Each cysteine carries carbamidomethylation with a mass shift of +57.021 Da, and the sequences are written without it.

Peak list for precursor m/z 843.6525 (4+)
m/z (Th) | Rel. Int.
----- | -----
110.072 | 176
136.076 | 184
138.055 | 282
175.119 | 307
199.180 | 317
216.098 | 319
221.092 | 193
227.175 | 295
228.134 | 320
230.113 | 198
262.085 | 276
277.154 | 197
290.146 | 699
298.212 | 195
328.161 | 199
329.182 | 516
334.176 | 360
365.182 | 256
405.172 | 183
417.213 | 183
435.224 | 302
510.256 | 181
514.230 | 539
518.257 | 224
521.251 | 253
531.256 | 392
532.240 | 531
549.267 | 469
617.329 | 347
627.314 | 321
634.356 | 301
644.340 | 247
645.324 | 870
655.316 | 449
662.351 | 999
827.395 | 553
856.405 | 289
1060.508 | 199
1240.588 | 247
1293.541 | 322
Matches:
1. LLAM(+15.99)NM(+15.99)VSPPYVSHTDLGVTGDGSEIHIDDR: fairly high, 90%
Calculated monoisotopic mass: 3370.5810 Da
Error: -0.0 ppm
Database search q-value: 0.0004
Precursor neutral mass: 3370.581 Da
Ion assignments:
290.146 y2
827.395 y23+++
655.316 y5
199.180 a2
175.119 y1
227.175 b2
856.405 y24+++
521.251 y9++
1240.588 y23++
518.257 y4
328.161 y5++
298.212 b3
136.076 immonium Y
405.172 y3
110.072 immonium H

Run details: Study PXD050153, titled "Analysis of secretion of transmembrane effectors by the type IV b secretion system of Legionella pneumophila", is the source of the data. The sample material stems from Legionella pneumophila. Peptides were produced with trypsin as the protease. The peptide ions were fragmented by HCD; the mass spectrometer was Q Exactive.